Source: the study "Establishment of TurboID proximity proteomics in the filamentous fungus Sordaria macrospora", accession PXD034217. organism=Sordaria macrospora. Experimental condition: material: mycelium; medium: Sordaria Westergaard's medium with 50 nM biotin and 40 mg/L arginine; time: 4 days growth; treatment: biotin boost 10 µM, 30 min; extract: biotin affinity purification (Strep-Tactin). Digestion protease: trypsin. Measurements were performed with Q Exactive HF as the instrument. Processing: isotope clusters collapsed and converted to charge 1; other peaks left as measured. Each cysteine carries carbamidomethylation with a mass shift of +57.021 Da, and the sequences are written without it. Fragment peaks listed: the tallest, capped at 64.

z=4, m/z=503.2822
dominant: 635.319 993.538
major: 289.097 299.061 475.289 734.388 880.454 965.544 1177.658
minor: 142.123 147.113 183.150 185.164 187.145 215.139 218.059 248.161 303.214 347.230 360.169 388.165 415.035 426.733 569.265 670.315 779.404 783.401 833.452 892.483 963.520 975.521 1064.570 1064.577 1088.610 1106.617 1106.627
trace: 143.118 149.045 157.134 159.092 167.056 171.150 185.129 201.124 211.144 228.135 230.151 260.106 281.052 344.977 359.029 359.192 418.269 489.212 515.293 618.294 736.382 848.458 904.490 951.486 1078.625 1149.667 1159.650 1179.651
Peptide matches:
- LTAERPDPILAVVCGAVTK: 0.99
PTMs: only the fixed ones | Elemental formula: C88H152N24O27S | Monoisotopic mass: 2009.0979 Da | Mass error: +0.9 ppm | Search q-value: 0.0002 | From protein: Biotin carboxylase (SMACR_09567, A0A8S8ZG96) | Location: 562-580 | Residues whose order the peaks leave open: L1-T2, A3-D7
Matched peaks: y1 147.113, y2 248.161, y3 347.230, y4 418.269, y5 475.289, y6 635.319, y7 734.388, y8 833.452, y9 904.490, b2 215.139, b7 783.401, b8 880.454, b9 993.538, b10 1106.617, b11 1177.658, y2-H2O 230.151, y4-NH3²⁺ 201.124, y6-NH3 618.294, b9-H2O 975.521, b10-H2O 1088.610, b11-H2O 1159.650, a2 187.145, a9 965.544, a10 1078.625, a11 1149.667, int. LA-CO 157.134, int. PI-CO 183.150, int. LA 185.129, int. PI 211.144, int. CG 218.059, int. GAV 228.135, int. VC 260.106, int. CGA 289.097, int. VCGA 388.165